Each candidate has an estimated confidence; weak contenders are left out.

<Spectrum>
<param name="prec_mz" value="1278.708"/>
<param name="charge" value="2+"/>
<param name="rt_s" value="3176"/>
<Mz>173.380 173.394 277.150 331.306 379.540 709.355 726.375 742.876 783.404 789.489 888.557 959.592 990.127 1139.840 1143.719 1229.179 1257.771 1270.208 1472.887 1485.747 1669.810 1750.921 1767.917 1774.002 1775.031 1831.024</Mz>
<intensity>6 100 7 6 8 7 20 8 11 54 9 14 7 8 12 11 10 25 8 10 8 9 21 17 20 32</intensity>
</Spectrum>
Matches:
1. VPGSSANLGPGFDTLALAVPLFLTAK (90%)
PTMs: none
Chemical formula: C119H190N28O34
Calculated monoisotopic mass: 2555.3999 Da
Share of listed intensity explained: 56%
Backbone bonds with an ion: 8 of 25
Source protein: Homoserine kinase (thrB1, A0A0D8FVV6)
Protein positions: 8-33
Order not shown by the fragments: P2-L8, P10-F12, D13-L15, A16-L17, P20-K26
Ions assigned: 709.355 (b8-NH3) | 726.375 (b8) | 783.404 (b9) | 789.489 (y7) | 888.557 (y8) | 959.592 (y9) | 1143.719 (y11) | 1229.179 (y25(2+)) | 1270.208 (precursor-NH3(2+)) | 1472.887 (y14) | 1750.921 (b19-NH3) | 1767.917 (b19) | 1774.002 (y17) | 1831.024 (y18)

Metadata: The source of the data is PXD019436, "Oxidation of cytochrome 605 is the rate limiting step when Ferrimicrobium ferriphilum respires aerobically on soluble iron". Origin (species): Ferrimicrobium acidiphilum DSM 19497. Sample details: run type: fraction series; strain: DSM 19497; material: cells; fraction: basic reverse phase fraction 08. The protease here was trypsin. The instrument in this experiment was Orbitrap Fusion; ions were fragmented by HCD.